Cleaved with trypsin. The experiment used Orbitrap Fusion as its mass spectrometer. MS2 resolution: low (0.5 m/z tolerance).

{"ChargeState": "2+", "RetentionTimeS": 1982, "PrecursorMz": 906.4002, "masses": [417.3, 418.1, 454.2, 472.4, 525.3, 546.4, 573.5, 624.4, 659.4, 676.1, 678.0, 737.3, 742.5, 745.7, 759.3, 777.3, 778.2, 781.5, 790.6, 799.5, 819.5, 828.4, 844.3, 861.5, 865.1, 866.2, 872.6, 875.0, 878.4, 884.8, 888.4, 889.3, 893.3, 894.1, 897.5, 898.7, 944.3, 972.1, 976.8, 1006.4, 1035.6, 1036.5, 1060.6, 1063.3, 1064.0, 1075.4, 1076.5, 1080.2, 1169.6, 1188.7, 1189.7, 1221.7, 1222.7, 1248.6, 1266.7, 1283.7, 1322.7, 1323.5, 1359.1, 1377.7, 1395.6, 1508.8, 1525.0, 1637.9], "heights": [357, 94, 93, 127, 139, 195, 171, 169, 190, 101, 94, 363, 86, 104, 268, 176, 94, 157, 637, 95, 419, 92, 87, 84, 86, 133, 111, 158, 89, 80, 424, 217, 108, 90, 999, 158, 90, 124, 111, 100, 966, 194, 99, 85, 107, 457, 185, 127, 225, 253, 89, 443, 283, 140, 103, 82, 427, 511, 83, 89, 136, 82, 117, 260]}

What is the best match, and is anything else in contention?
MTAGETWESC[Carbamidomethyl]LEEIR (99%)

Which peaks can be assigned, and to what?
y3+ (417.3), y3+ isotope (418.1), b5-H2O+ (472.4), y4+ (546.4), b6-H2O+ (573.5), y5+ (659.4), b7-H2O+ (759.3), b7+ (777.3), b7+ isotope (778.2), y13++ (790.6), y6+ (819.5), b8-H2O+ (888.4), b8-H2O+ isotope (889.3), precursor-H2O++ (897.5), y8+ (1035.6), y8+ isotope (1036.5), y9+ (1221.7), y9+ isotope (1222.7), b11-H2O+ (1248.6), b11+ (1266.7), y10+ (1322.7), b12-H2O+ (1377.7), b12+ (1395.6), y12+ (1508.8), b14+ (1637.9)

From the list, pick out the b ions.
b7, b11, b12 and b14.

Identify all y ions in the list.
y3, y4, y5, y6, y8, y9, y10, y12 and y13.

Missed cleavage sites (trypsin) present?
None.